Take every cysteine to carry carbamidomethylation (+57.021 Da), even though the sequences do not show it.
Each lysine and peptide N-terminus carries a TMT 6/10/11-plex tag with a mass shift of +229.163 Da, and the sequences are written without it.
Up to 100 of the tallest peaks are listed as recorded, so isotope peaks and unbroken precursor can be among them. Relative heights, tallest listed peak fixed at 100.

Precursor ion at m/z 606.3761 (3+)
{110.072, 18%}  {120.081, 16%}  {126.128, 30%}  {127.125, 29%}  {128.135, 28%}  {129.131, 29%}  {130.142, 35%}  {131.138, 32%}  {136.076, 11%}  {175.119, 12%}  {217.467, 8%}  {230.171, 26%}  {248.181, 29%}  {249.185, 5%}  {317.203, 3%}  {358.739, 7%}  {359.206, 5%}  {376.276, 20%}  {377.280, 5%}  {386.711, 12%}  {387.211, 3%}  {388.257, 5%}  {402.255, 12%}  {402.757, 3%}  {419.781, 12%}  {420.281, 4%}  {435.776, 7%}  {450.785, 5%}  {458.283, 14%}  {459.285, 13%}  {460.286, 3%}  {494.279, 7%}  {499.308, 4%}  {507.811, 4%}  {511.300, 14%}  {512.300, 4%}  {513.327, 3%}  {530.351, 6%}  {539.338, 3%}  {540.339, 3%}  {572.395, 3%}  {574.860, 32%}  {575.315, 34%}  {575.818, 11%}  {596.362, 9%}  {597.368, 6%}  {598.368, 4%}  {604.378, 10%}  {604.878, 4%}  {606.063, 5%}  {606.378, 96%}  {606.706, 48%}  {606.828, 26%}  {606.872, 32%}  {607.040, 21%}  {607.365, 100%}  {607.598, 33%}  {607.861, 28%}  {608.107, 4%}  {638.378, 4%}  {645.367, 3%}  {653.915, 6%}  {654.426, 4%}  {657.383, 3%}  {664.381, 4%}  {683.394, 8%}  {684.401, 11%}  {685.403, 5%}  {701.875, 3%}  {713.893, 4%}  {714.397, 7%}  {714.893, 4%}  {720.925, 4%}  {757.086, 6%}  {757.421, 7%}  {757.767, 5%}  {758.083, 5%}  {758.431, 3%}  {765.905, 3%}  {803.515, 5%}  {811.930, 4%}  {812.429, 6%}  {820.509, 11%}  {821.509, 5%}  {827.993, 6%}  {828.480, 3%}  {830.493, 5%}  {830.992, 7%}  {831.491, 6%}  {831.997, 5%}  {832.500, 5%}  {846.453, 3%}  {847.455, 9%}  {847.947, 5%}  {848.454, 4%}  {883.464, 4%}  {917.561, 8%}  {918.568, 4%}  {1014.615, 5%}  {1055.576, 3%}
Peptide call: KESPPPLVPPAAR
Posterior probability: 99%
Not ruled out: nothing close
PTMs: only the fixed ones | Elemental formula: C78[13C]8H143N19[15N]2O21 | Calculated monoisotopic mass: 1816.0976 Da | Precursor error: +4.8 ppm | Species: Rattus norvegicus | Precursor neutral mass: 1816.106 Da
Assigned peaks:
reporter 126.128
reporter 127.125
reporter 128.135
reporter 129.131
reporter 130.142
reporter 131.138
y1+ 175.119
tag ion 230.171
b2++ 358.739
b3++ 402.255
b3++ M+1 402.757
b4++ 450.785
y5-NH3+ 494.279
b5++ 499.308
y10++ 507.811
y5+ 511.300
y5+ M+1 512.300
b7++ 604.378
b7++ M+1 604.878
parent+++ 606.378
b8++ 653.915
b3+ 803.515
y8+ 820.509
y8+ M+1 821.509
y9+ 917.561
y9+ M+1 918.568
y10+ 1014.615

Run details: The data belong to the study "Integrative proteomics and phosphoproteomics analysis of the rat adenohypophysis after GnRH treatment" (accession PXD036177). Origin (species): Rattus norvegicus. The sample: material: adenohypophysis; multiplexed conditions: negative control and GnRH (gonadorelin) treated. Cleavage enzyme: trypsin. Fragmentation was carried out by HCD, with Q Exactive HF as the instrument.